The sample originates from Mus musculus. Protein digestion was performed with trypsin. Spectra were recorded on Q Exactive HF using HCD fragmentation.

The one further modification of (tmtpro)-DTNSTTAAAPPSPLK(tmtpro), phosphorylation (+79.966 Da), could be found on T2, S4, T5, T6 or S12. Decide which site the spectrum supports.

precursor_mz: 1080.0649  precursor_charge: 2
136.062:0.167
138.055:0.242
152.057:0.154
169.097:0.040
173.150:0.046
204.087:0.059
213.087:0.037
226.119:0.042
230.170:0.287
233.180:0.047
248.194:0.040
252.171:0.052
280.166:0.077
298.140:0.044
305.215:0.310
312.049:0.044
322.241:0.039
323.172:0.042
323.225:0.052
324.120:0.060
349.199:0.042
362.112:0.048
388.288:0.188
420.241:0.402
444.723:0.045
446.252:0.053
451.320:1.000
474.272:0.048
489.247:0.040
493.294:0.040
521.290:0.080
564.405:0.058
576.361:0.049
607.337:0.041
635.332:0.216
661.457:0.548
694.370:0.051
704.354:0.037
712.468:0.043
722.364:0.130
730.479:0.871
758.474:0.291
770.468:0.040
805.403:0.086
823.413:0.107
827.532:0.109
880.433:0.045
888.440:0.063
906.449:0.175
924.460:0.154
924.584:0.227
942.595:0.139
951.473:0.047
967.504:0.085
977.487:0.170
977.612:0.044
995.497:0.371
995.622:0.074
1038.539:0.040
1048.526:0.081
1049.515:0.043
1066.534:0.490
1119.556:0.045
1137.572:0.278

The site is S12: (tmtpro)-DTNSTTAAAPPS(ph)PLK(tmtpro). A modification at S12 accounts for b_7 at 995.497, b_8 at 1066.534 and b_9 at 1137.572, whereas one at T6 does not. The fragment evidence, b_7 at 995.497, b_8 at 1066.534 and b_9 at 1137.572, agrees with S12 but not with T5. The assignment to S12 agrees with b_7 at 995.497, b_8 at 1066.534 and b_9 at 1137.572, while the assignment to S4 does not.

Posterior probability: 0.99
Peak identities:
451.320,y_1
564.405,y_2
661.457,y_3
420.241,b_1
521.290,b_2
635.332,b_3
722.364,b_4
823.413,b_5
924.460,b_6
995.497,b_7
1066.534,b_8
1137.572,b_9
730.479,y_4-H3PO4
827.532,y_5-H3PO4
924.584,y_6-H3PO4
995.622,y_7-H3PO4
704.354,b_4-H2O
805.403,b_5-H2O
906.449,b_6-H2O
977.487,b_7-H2O
1048.526,b_8-H2O
1049.515,b_8-NH3
1119.556,b_9-H2O
493.294,a_2
607.337,a_3
694.370,a_4
967.504,a_7
1038.539,a_8
169.097,internal AP
362.112,internal PPS(ph)
305.215,whole tag